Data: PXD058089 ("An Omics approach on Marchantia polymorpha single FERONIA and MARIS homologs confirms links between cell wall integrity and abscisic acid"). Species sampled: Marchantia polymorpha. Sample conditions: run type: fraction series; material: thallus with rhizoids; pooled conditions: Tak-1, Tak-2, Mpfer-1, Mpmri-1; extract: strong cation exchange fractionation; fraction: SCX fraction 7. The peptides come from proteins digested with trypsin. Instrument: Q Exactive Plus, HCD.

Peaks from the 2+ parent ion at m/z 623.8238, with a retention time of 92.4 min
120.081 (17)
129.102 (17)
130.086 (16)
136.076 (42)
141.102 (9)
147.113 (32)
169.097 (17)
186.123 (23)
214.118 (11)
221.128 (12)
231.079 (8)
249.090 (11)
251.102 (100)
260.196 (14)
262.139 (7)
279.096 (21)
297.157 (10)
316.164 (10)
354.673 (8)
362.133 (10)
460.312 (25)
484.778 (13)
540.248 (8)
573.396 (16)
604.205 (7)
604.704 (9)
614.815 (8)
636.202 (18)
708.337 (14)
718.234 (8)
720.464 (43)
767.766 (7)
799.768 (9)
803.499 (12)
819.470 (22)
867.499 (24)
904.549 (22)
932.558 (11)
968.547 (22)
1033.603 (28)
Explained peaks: 147.11 [y1 +K]; 260.20 [y2 +L]; 460.31 [y4 +SL]; 573.40 [y5 +I]; 720.46 [y6 +F]; 867.50 [y7 +M[+15.9949]]; 968.55 [y8 +T]; 484.78 [y8²⁺]; 279.10 [b2 +DY]; 129.10 [y1-H2O]; 130.09 [y1-NH3]; 803.50 [y7-CH4SO]; 904.55 [y8-CH4SO]; 362.13 [b3-H2O]; 251.10 [a2]; 614.82 [parent-H2O²⁺]; 231.08 [int(TM[+15.9949]-H2O)]; 249.09 [int(TM[+15.9949])]; 120.08 [Imm-F]; 136.08 [Imm-Y]
Candidate sequences:
- DYTM[+15.9949]FISLLK | confident, 99%
Modified residues: oxidation on M4; Calculated monoisotopic mass: 1245.6315 Da; Precursor error: +1.2 ppm; Explained intensity: 65%; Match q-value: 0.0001; Precursor neutral mass: 1245.633 Da; Order not shown by the fragments: D1-Y2, S7-L8